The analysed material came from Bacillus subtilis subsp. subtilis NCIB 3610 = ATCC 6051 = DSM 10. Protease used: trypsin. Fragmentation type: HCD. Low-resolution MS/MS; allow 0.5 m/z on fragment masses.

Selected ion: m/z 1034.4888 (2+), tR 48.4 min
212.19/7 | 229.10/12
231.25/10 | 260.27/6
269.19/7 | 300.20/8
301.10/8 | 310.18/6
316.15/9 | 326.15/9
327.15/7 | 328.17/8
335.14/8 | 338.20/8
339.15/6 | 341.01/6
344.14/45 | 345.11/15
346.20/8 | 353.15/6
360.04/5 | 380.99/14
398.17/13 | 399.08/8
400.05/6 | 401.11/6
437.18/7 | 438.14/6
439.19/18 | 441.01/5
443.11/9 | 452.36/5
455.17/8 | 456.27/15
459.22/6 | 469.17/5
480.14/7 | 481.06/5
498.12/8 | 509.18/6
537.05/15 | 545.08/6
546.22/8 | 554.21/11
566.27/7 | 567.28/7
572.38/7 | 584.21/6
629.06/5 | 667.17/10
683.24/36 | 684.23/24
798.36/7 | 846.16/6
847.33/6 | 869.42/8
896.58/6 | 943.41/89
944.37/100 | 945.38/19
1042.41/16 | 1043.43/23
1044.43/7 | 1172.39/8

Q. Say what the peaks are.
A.
338.20: y2 +YR
439.19: y3 +T
683.24: y5 +PF
943.41: y7 +PY
1042.41: y8 +V
231.25: b2 +DD
344.14: b3 +I
443.11: b4 +V
572.38: b5 +E
629.06: b6 +G
326.15: b3-H2O
554.21: b5-H2O
316.15: a3
869.42: a9

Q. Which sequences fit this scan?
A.
- DDIVEGPNGEVPYPFTYR (firm)

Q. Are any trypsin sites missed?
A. Zero missed sites.

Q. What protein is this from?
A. Oxalate decarboxylase OxdC (oxdC, O34714), residues 212 to 229.

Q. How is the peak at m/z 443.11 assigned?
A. m/z 443.11 is b4: the first 4 residues (DDIV), charge 1+.

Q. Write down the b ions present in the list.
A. b2, b3, b4, b5 and b6.